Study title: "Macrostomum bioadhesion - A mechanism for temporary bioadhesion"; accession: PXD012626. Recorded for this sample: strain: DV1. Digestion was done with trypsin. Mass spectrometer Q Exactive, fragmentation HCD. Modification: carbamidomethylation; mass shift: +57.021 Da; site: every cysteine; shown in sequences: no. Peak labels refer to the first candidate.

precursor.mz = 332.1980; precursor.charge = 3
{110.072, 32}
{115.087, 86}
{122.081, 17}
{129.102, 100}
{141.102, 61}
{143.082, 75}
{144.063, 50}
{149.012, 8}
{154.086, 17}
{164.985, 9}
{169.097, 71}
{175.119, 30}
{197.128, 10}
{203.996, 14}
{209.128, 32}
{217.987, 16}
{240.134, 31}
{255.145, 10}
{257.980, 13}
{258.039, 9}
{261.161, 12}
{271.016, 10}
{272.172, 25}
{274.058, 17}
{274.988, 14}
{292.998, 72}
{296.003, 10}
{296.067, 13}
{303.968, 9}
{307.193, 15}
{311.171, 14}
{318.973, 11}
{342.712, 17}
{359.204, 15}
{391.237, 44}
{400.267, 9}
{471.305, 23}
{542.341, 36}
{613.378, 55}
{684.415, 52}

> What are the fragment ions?
  175.119 y1
  272.172 y2
  400.267 y3
  471.305 y4
  542.341 y5
  613.378 y6
  307.193 y6^2
  684.415 y7
  342.712 y7^2
  391.237 y8^2
  261.161 y8^3
  143.082 b2
  311.171 b4
  255.145 y2-NH3
  115.087 a2
  141.102 int(AP-CO)
  169.097 int(AP)
  240.134 int(AAP)

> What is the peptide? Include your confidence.
  AAAPAAAAKPR (prob. 99%)